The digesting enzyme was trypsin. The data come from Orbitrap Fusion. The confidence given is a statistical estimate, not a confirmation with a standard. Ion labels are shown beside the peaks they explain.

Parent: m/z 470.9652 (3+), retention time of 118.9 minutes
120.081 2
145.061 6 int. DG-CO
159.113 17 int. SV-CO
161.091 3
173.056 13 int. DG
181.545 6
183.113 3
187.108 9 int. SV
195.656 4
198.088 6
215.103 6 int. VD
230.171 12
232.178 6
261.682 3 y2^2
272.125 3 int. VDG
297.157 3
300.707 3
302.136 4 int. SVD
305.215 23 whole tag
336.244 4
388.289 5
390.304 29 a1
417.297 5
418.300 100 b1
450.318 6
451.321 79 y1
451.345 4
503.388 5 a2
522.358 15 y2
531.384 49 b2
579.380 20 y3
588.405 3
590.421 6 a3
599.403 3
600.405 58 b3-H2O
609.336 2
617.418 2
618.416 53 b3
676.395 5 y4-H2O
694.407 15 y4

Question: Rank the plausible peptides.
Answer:
  (+304.21)-IISVDGAK(+304.21) (99%)